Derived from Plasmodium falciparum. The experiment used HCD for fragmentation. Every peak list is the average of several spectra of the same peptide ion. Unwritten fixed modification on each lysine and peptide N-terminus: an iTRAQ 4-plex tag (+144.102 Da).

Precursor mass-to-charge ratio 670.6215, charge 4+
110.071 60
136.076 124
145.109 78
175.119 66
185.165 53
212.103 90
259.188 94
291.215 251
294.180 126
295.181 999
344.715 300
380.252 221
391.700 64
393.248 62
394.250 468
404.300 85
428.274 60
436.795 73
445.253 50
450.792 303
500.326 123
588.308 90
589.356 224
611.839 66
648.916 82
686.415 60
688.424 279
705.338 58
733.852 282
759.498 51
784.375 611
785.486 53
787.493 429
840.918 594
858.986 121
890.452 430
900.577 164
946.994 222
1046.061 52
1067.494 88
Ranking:
  KGDVVIVLTGWRPGSGFTNTMR - probable
Modifications: only the fixed ones; Formula: C114[13C]6H195N33[15N]2O32S; Order not fixed by the main ion series: K1-D3, W11-R12, P13-M21
Ion assignments: 295.181: b3++; 784.375: y14++; 840.918: y15++; 394.250: b5++; 890.452: y16++; 787.493: b5; 450.792: b6++; 344.715: b4++; 733.852: y13++; 688.424: b4; 589.356: b3; 946.994: y17++; 900.577: b6; 500.326: b7++; 1067.494: y10; 145.109: cleaved tag; 175.119: y1; 705.338: y12++; 1046.061: y19++; 759.498: a5